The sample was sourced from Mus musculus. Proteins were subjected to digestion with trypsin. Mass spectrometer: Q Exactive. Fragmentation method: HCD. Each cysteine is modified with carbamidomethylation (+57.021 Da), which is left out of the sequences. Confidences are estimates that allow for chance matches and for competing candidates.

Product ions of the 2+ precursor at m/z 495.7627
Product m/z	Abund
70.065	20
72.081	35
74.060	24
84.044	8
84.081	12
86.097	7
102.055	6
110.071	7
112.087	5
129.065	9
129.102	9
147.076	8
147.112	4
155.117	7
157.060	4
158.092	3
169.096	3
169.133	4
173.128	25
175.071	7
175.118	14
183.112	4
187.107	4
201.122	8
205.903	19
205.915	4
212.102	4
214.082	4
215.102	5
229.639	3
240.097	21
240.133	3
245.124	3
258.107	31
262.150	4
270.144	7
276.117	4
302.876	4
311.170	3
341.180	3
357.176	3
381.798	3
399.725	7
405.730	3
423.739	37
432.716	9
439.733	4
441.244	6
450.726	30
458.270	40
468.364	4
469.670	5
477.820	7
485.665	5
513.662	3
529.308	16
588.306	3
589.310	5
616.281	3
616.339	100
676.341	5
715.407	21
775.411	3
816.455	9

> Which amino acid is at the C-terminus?
R, that is, arginine.

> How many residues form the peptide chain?
A total of 10 residues.

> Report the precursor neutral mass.
Taking the proton mass 1.00728 off the m/z and then multiplying by 2 gives 989.511 Da.

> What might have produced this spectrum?
SSTVSAPVSR, secure

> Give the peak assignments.
175.118 -> y_1+, 262.150 -> y_2+, 458.270 -> y_4+, 529.308 -> y_5+, 616.339 -> y_6+, 715.407 -> y_7+, 816.455 -> y_8+, 175.071 -> b_2+, 276.117 -> b_3+, 158.092 -> y_1-NH3+, 245.124 -> y_2-NH3+, 441.244 -> y_4-NH3+, 399.725 -> y_8-H2O++, 157.060 -> b_2-H2O+, 258.107 -> b_3-H2O+, 357.176 -> b_4-H2O+, 147.076 -> a_2+, 169.096 -> int AP, 173.128 -> int TV-CO, 183.112 -> int TV-H2O, 187.107 -> int VS, 201.122 -> int TV, 70.065 -> P immonium, 72.081 -> V immonium, 74.060 -> T immonium, 112.087 -> R-NH3 immonium